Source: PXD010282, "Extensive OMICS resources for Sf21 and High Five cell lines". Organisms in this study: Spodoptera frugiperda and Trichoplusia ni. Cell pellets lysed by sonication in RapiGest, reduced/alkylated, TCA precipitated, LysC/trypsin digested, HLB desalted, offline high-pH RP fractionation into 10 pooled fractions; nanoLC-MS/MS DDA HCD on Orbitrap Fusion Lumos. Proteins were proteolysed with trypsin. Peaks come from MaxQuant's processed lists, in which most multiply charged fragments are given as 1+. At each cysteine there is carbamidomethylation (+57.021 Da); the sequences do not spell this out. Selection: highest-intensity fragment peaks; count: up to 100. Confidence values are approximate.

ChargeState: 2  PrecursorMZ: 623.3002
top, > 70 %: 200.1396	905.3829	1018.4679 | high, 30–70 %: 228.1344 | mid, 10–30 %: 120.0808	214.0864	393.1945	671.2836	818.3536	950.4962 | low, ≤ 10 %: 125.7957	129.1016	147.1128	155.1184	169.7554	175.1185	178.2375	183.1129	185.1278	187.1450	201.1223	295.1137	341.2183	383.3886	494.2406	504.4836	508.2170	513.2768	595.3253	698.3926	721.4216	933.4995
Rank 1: NIISFYDMSR (confident, 99%)
Modifications: none | Calculated mass: 1244.5860 Da | Mass error: -0.1 ppm | Cleavages seen: 7 of 9 | Protein match: H(+)-transporting two-sector ATPase (LOC113496116, A0A7E5VRS4) | Protein positions: 543-552 | Protein's organism: Trichoplusia ni
Ion assignments: 120.0808 = imm. F, 175.1185 = y1+, 183.1129 = int(IS-H2O), 200.1396 = a2+, 201.1223 = int(IS), 228.1344 = b2+, 341.2183 = b3+, 393.1945 = y3+, 508.2170 = y4+, 671.2836 = y5+, 818.3536 = y6+, 905.3829 = y7+, 1018.4679 = y8+